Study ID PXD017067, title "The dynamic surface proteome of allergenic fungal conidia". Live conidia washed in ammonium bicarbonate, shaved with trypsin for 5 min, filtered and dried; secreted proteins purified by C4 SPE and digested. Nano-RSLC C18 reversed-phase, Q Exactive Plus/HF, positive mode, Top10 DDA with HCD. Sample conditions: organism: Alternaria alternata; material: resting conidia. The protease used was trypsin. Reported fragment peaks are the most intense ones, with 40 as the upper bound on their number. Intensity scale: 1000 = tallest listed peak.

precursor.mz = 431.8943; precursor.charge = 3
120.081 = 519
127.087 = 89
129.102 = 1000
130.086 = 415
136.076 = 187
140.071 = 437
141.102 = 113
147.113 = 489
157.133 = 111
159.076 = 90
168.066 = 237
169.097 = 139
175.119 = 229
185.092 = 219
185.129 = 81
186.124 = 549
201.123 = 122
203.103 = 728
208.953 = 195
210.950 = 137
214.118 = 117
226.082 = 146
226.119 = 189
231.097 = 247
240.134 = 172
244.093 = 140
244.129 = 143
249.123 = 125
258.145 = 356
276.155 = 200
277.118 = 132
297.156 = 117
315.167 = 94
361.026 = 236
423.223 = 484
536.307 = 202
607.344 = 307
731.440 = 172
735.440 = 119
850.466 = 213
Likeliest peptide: TENVDKAIFEK, 0.99
Modifications: none | Molecular formula: C57H92N14O20 | Precursor mass error: -0.1 ppm | Explained intensity: 69% | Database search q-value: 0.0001 | Neutral mass: 1292.661 Da | Cleavage: one end was not made by the enzyme
Peak annotations: 129.102 y1-H2O, 203.103 a2, 186.124 int. NV-CO, 120.081 F immonium, 147.113 y1, 423.223 y3, 130.086 y1-NH3, 258.145 y2-H2O, 607.344 y5, 231.097 b2, 850.466 y7, 536.307 y4, 276.155 y2, 226.082 int. EN-H2O, 244.129 int. DK, 244.093 int. EN, 277.118 int. FE, 249.123 int. FE-CO, 735.440 y6, 214.118 int. NV, 157.133 int. AI-CO, 315.167 int. DKA, 185.129 int. AI